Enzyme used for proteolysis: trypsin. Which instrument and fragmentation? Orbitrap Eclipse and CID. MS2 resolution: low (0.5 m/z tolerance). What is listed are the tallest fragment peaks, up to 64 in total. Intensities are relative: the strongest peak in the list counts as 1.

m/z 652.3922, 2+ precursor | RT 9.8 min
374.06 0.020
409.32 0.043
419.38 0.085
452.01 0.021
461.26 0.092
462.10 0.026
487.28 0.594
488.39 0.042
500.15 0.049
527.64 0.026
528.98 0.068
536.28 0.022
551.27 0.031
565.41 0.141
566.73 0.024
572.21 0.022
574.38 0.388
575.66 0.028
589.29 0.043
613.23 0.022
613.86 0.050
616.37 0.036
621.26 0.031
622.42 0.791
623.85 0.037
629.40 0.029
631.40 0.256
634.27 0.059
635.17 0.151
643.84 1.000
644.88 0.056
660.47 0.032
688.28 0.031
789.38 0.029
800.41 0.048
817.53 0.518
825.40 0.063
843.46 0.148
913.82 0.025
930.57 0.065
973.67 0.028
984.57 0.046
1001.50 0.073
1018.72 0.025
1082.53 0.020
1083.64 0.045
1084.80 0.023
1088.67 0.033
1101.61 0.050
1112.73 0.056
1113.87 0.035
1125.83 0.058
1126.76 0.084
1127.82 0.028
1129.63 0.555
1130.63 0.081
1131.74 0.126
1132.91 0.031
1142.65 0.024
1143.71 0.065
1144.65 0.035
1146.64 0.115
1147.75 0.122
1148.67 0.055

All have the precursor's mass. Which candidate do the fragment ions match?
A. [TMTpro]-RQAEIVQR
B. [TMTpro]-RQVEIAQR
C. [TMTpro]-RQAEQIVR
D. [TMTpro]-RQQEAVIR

Choice B ([TMTpro]-RQVEIAQR). How many b and y ions match? 9 for A, 13 for B, 7 for C and 5 for D.

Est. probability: 99%
Peak labels:
461.26: b1
462.10: b1 M+1
487.28: y4
488.39: y4 M+1
565.41: b7++
589.29: b2
616.37: y5
643.84: precursor-H2O++
660.47: a3
800.41: b4-NH3
817.53: b4
825.40: y7-H2O
843.46: y7
930.57: b5
984.57: b6-NH3
1001.50: b6
1101.61: a7
1129.63: b7
1130.63: b7 M+1